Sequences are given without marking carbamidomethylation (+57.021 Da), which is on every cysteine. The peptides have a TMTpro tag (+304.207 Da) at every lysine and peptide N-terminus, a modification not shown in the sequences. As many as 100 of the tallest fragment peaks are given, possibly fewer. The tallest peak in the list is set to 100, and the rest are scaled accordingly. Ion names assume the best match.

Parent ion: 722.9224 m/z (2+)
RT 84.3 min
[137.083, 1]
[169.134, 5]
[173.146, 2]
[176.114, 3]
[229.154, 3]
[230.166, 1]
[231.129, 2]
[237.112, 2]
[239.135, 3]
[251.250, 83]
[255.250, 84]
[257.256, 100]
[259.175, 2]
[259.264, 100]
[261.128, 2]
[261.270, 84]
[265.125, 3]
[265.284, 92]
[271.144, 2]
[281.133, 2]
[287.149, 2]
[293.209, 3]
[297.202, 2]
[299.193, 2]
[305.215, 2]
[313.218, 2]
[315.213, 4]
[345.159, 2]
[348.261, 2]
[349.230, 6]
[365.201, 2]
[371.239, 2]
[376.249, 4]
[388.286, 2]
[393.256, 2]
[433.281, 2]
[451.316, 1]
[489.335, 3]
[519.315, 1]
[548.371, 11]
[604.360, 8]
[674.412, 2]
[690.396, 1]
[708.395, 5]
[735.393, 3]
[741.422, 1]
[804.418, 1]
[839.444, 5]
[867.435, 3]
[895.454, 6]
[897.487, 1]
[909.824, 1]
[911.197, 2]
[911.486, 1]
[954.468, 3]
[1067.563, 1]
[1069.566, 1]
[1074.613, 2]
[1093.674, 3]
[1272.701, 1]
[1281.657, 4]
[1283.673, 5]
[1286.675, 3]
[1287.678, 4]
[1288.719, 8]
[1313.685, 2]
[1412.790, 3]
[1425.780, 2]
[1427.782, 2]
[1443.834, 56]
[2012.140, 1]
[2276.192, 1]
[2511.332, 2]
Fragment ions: 305.215 = whole tag | 371.239 = y3 | 433.281 = b1 | 674.412 = b3 | 1074.613 = b7
Hits:
* QQLLSAEPVR | high, 85%
Chemical formula: C57[13C]7H110N16[15N]2O19
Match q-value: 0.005
Residues whose order the peaks leave open: Q2-L3, L4-E7, P8-R10

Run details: The specimen is from Cricetulus griseus. Sample details: run type: fraction series; strain: CHO-K1 GS; material: cells; extract: tryptic peptides, high pH reversed-phase fraction; fraction: fraction 3. Protein cleavage by trypsin. Acquisition instrument: timsTOF Pro.